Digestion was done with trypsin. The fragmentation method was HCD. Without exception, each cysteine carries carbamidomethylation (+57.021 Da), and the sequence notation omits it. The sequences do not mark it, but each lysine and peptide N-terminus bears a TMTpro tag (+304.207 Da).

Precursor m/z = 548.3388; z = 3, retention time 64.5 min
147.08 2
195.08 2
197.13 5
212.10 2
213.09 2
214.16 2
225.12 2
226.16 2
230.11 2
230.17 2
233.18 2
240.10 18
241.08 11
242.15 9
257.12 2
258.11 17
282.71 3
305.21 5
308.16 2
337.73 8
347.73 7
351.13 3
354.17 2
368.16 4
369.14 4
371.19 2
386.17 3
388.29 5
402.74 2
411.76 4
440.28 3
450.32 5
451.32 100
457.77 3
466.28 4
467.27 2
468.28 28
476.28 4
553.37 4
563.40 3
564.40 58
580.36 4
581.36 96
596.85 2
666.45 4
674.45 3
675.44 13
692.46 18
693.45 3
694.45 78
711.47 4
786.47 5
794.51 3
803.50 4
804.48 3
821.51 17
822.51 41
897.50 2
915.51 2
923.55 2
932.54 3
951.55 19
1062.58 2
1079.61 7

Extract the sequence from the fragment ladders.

Charge 3+ and m/z 548.3388 put the neutral mass of the precursor at 1641.995 Da.

Series: y; read from: C-terminus; start: water plus a proton (19.018):
y1 451.32: +432.30 = K(+304.21)
y2 564.40: +113.08 = L/I
y3 692.46: +128.06 = Q
y4 821.51: +129.05 = E
From the last y ion up to MH+: 821.49 = an unassigned stretch

The b ions, taken from the N-terminus, build up from a proton (1.007):
b1 468.28: +467.27 = Y with the terminal +304.21
b2 581.36: +113.08 = L/I
b3 694.45: +113.09 = L/I
b4 822.51: +128.06 = Q
b5 951.55: +129.04 = E
b6 1079.61: +128.06 = Q
Gap between the last b ion and the whole peptide (MH+, less water): 545.38 = possibly K(+304.21) + L/I (order not shown)

Sequence matched: YLLQEQLK (theoretical mass 1641.995 Da). These steps cannot tell L from I.

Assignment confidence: 99%
Matched peaks:
451.32: y1
226.16: y1(2+)
564.40: y2
282.71: y2(2+)
692.46: y3
821.51: y4
468.28: b1
581.36: b2
694.45: b3
822.51: b4
951.55: b5
1079.61: b6
674.45: y3-18
675.44: y3-17
803.50: y4-18
402.74: y4-17(2+)
932.54: y5-17
466.28: y5-18(2+)
1062.58: b6-17
440.28: a1
553.37: a2
666.45: a3
794.51: a4
923.55: a5
214.16: internal LQ-28
230.11: internal QE-28
240.10: internal QE-18
242.15: internal LQ
258.11: internal QE
368.16: internal QEQ-18
371.19: internal LQE
386.17: internal QEQ
305.21: cleaved tag